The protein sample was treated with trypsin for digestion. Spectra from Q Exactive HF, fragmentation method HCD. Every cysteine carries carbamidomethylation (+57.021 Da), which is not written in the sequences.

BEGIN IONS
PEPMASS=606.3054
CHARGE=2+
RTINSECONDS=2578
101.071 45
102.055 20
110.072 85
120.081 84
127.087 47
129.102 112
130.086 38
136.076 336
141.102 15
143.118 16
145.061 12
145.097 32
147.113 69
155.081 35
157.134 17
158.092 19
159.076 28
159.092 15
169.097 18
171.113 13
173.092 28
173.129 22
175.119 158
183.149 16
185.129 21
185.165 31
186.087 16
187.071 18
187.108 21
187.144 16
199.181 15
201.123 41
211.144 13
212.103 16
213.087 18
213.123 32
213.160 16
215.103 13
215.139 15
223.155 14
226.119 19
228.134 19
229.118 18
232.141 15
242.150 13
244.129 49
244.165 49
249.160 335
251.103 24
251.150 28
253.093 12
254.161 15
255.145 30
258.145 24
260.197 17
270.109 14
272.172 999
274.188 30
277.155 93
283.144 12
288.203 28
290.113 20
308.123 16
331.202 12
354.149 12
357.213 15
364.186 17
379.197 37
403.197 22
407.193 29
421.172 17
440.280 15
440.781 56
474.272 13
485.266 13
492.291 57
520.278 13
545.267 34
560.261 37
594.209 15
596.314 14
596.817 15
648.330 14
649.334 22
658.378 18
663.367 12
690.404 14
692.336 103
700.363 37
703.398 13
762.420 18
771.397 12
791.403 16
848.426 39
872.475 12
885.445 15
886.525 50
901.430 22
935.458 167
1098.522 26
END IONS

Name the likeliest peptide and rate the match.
{"IYSGVFSADPR": "secure"}

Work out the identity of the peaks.
y1 (175.119); y2 (272.172); y5 (545.267); y6 (692.336); y7 (791.403); y8 (848.426); y9 (935.458); y10 (1098.522); b2 (277.155); b3 (364.186); b5 (520.278); y1-NH3 (158.092); y2-H2O (254.161); y2-NH3 (255.145); b4-H2O (403.197); b6-H2O (649.334); a2 (249.160); internal-SG (145.061); internal-SA (159.076); internal-AD (187.071); internal-DP (213.087); internal-SGV-H2O (226.119); internal-SGV (244.129); internal-YS (251.103); internal-YSG-H2O (290.113); internal-YSG (308.123); internal-YSGV (407.193); internal-FSAD (421.172); imm(F) (120.081); imm(Y) (136.076)

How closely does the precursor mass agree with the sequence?
That is an error of -1.6 ppm, since the calculated m/z is 606.3064.

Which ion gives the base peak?
mz=272.172; ion=y2; description=the last 2 residues (PR), charge 1+